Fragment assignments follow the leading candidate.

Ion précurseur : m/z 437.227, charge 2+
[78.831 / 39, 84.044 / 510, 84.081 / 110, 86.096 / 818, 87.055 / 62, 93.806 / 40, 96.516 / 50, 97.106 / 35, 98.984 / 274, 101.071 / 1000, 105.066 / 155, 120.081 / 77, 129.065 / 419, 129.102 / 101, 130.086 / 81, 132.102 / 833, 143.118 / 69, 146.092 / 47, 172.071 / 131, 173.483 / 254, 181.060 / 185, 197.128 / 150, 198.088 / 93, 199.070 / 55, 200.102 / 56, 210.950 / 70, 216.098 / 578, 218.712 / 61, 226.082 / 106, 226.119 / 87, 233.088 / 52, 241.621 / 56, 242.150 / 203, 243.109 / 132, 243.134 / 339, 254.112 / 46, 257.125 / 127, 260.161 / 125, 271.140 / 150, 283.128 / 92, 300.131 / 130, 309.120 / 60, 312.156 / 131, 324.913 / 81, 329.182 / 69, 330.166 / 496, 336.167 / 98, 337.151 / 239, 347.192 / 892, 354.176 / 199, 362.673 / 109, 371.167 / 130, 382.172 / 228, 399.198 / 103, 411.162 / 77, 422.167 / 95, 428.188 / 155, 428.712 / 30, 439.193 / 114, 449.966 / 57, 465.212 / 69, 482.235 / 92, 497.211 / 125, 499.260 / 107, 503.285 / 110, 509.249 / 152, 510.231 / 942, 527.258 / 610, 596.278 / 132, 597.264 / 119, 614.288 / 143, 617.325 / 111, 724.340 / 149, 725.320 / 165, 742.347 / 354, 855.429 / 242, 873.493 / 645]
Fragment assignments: Imm-Q-NH3 at 84.04, Imm-L/I at 86.10, Imm-N at 87.06, a2 at 101.07, b2 at 129.07, y1 at 132.10, internal NG at 172.07, internal SQ-H2O at 198.09, internal AQ at 200.10, internal SQ at 216.10, y2-H2O at 242.15, internal QN at 243.11, y2-NH3 at 243.13, b3 at 257.13, y2 at 260.16, internal NGV at 271.14, internal QNG at 300.13, y3-H2O at 329.18, y3-NH3 at 330.17, y3 at 347.19, b4 at 371.17, internal QNGV at 399.20, b5-NH3 at 411.16, b5 at 428.19, precursor-NH3 2+ at 428.71, a6 at 499.26, y5 at 503.29, b6-H2O at 509.25, b6-NH3 at 510.23, b6 at 527.26, b7-H2O at 596.28, b7-NH3 at 597.26, b7 at 614.29, y6 at 617.33, b8-H2O at 724.34, b8-NH3 at 725.32, b8 at 742.35
Plausible peptides: {"GAQNGVSQL": 0.99}
PTMs: none
Calculated monoisotopic mass: 872.4352 Da
Bonds covered: 7 of 8
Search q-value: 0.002
Taxon: Homo sapiens
Neutral mass: 872.439 Da
Residues the ladder does not order: G1-A2

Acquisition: organism=Homo sapiens. Conditions of this sample: run type: fraction series; strain: SK-N-MC expressing HLA-A*02:01; material: cells; health: Ewing sarcoma; treatment: untreated; extract: HLA class I peptides (bb7.2 immunoprecipitation); fraction: 1. Enzyme field: none; sample not digested. Acquisition instrument: Orbitrap Fusion.